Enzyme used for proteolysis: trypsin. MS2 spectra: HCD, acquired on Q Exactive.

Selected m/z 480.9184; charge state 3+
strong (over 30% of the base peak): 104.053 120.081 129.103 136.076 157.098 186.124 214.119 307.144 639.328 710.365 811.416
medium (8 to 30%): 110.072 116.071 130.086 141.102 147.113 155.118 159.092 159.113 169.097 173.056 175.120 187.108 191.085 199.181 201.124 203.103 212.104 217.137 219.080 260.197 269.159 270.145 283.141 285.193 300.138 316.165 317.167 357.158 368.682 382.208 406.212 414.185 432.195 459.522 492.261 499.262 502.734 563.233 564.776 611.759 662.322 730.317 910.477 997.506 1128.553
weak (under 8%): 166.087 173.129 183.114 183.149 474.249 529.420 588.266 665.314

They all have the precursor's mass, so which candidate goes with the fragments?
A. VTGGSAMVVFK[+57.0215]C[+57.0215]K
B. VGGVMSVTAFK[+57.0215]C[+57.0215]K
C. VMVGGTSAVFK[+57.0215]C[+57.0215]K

Select B (VGGVMSVTAFK[+57.0215]C[+57.0215]K).

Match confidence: 90%
Fragment matches:
- a2, 129.10
- b3, 214.12
- y6, 811.42
- b2, 157.10
- a3, 186.12
- imm(M), 104.05
- y5, 710.37
- imm(F), 120.08
- y4, 639.33
- y2, 307.14
- y3, 492.26
- int. SV-CO, 159.11
- y8, 997.51
- int. SV-H2O, 169.10
- y1, 147.11
- y7, 910.48
- y1-NH3, 130.09
- int. MS, 219.08
- y6 2+, 406.21
- y9 2+, 564.78
- int. VT, 201.12
- y8 2+, 499.26
- int. MS-CO, 191.09
- int. SV, 187.11
- y9, 1128.55
- int. VT-H2O, 183.11
- int. VT-CO, 173.13
- y3-H2O, 474.25